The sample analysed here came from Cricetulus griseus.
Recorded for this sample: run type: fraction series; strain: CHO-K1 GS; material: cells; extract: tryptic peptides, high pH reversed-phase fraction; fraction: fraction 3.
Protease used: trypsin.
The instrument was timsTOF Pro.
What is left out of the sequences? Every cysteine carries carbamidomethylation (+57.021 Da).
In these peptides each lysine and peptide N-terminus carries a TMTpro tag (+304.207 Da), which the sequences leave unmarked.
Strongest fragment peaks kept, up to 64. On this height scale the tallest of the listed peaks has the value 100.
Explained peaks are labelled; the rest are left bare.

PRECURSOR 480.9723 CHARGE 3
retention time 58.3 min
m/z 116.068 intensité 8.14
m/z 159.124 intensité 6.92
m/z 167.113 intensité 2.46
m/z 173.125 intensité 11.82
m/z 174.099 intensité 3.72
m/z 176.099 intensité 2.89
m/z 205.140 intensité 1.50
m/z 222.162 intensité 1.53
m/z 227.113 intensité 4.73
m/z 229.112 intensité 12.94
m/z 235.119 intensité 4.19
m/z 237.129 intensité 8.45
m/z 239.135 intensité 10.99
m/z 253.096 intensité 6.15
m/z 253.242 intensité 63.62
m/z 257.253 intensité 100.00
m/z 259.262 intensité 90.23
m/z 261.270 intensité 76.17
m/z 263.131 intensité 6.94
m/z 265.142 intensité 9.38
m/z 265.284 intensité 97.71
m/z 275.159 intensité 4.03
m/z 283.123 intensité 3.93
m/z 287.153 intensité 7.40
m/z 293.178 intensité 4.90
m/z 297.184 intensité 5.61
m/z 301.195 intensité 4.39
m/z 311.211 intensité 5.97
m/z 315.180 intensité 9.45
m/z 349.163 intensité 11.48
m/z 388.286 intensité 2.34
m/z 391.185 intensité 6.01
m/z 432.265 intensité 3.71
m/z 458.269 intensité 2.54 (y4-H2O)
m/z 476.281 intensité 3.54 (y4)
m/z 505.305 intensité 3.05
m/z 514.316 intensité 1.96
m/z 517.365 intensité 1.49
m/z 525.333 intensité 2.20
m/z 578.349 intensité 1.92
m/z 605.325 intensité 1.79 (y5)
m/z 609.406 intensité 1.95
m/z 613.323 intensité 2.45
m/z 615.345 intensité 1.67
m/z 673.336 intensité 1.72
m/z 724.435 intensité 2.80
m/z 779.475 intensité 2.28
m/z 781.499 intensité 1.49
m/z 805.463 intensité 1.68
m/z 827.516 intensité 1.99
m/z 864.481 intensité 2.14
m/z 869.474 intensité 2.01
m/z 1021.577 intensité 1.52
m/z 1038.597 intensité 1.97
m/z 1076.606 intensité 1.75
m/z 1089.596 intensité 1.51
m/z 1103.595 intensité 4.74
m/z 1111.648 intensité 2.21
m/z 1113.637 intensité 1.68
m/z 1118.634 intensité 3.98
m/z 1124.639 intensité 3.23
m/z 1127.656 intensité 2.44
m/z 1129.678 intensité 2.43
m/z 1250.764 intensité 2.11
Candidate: VKESITR
ID confidence: 0.90
Mods: only the fixed ones
Molecular formula: C51[13C]14H115N13[15N]4O18
Calculated monoisotopic mass: 1439.8957 Da
Matched intensity: 1%
Backbone bonds with an ion: 2 of 6
Precursor neutral mass: 1439.895 Da
Order taken from the database: V1-K2, S4-R7